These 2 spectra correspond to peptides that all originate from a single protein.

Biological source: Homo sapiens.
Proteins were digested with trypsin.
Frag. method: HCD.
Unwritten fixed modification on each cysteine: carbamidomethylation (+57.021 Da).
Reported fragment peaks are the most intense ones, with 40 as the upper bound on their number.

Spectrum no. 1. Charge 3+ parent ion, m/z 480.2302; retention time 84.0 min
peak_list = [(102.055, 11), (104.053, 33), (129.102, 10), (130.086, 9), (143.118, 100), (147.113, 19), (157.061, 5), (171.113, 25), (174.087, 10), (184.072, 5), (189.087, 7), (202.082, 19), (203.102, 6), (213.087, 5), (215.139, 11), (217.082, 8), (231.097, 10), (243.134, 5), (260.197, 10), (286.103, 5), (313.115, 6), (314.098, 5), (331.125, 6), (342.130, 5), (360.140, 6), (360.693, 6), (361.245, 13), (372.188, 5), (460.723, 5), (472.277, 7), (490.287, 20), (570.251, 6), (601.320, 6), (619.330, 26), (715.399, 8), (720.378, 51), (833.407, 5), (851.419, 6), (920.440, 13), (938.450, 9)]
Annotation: 147.113: y1 +K; 260.197: y2 +L; 361.245: y3 +T; 490.287: y4 +E; 619.330: y5 +E; 720.378: y6 +T; 360.693: y6^2; 851.419: y7 +M; 938.450: y8 +S; 171.113: b2 +GL; 372.188: b4 +NS; 129.102: y1-18; 130.086: y1-17; 472.277: y4-18; 601.320: y5-18; 833.407: y7-18; 920.440: y8-18; 460.723: y8-18^2; 570.251: b6-18; 143.118: a2; 174.087: int. NS-28; 184.072: int. NS-18; 189.087: int. SE-28; 202.082: int. NS; 203.102: int. TE-28; 213.087: int. TE-18; 215.139: int. TL; 217.082: int. SE; 231.097: int. TE; 313.115: int. NSE-18; 331.125: int. NSE; 342.130: int. TEE-18; 360.140: int. TEE; 102.055: immonium E; 104.053: immonium M
Assignment: GLNSESMTEETLK
Conf.: 99%

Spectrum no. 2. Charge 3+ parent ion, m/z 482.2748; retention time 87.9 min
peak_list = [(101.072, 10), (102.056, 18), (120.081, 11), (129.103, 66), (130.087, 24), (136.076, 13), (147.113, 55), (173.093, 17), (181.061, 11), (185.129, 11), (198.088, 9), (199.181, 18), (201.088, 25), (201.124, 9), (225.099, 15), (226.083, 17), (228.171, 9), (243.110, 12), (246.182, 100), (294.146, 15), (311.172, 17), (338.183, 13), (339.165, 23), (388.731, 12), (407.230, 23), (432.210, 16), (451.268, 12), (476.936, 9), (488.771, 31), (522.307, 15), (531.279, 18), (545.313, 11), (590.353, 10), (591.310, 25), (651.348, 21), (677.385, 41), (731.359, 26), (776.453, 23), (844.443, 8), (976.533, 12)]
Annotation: 147.113: y1 +K; 246.182: y2 +V; 590.353: y5 +TKD; 677.385: y6 +S; 776.453: y7 +V; 388.731: y7^2; 976.533: y9 +AE; 488.771: y9^2; 545.313: y10^2 +I; 243.110: b2 +QN; 129.103: y1-18; 130.087: y1-17; 228.171: y2-18; 225.099: b2-18; 226.083: b2-17; 338.183: b3-18; 339.165: b3-17; 451.268: b4-18; 522.307: b5-18; 651.348: b6-18; 591.310: b11-18^2; 101.072: a1; 173.093: int. AE-28; 185.129: int. IA; 201.088: int. AE; 432.210: int. STKD; 102.056: immonium E
Assignment: QNLIAEVSTKDVK
Conf.: 99%

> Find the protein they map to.
Carbamoyl-phosphate synthase [ammonia], mitochondrial (CPS1, P31327).

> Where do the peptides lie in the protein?
QNLIAEVSTKDVK (198-210), GLNSESMTEETLK (893-905).

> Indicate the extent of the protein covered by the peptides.
2% of the protein: 26 of 1500 residues.